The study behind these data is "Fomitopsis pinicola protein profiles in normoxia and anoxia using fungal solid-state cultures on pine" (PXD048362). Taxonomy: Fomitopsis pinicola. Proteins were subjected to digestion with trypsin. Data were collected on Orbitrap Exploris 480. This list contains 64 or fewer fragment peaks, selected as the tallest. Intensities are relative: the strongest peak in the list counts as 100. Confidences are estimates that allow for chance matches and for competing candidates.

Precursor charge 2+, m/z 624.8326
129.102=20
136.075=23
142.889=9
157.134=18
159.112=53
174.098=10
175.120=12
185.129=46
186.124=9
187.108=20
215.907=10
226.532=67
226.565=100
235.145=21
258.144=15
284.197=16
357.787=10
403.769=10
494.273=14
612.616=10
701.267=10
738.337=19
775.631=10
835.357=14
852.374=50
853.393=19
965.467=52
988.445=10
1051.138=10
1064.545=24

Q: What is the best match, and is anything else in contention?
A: LAVLNDEGVYR - 99%

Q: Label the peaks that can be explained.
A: {"136.075": "imm(Y)", "157.134": "a2", "175.120": "y1", "185.129": "b2", "284.197": "b3", "494.273": "y4", "738.337": "y6", "835.357": "y7-NH3", "852.374": "y7", "965.467": "y8", "1064.545": "y9"}

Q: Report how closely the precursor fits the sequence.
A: Calculated m/z 624.8328 implies an error of -0.3 ppm.

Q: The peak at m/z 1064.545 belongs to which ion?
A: Ion y9 is the peak at m/z 1064.545: the last 9 residues (VLNDEGVYR), charge 1+.

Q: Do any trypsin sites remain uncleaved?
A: No, none.

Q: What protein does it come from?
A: Probable vacuolar protein sorting-associated protein 16 homolog (DAEQUDRAFT_665048, A0A165SF46, Daedalea quercina), residues 103 to 113; number of other genes with the same peptide: 1.